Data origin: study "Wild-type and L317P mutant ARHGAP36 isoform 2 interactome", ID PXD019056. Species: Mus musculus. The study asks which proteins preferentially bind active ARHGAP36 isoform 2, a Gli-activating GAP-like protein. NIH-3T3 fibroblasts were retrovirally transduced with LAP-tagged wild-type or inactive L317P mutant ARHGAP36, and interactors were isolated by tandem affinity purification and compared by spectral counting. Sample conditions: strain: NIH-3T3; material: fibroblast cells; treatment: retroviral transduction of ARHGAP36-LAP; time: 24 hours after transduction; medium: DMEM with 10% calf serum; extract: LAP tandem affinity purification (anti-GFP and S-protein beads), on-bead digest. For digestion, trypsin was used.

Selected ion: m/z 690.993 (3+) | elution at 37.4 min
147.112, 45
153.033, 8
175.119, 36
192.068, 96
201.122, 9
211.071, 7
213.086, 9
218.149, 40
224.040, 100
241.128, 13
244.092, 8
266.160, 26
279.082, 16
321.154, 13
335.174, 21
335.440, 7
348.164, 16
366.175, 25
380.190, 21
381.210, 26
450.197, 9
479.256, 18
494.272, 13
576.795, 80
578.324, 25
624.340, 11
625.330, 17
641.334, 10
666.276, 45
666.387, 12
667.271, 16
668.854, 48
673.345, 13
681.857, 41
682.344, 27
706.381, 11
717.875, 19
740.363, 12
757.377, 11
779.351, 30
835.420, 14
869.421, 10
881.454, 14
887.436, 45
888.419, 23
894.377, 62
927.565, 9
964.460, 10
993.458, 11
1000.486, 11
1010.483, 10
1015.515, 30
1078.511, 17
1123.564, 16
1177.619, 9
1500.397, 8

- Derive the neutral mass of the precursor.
  2069.957 Da. Working: subtract the proton mass 1.00728 from the m/z, then multiply by 3.

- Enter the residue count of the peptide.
  Residues: 18.

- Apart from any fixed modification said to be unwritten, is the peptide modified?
  No reportable modification.

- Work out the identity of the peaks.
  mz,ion
147.112,y1
335.174,y3
450.197,y4
666.276,y6
779.351,y7
894.377,y8
993.458,y9
380.190,b3
479.256,b4
578.324,b5
706.381,b6
835.420,b7
964.460,b8
1078.511,b9
348.164,internal EHV-18
366.175,internal EHV

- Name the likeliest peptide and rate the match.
  LEHVVQEENVDISEDGMK, 99%

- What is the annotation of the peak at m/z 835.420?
  m/z 835.420 corresponds to b7, i.e. the first 7 residues (LEHVVQE), charge 1+.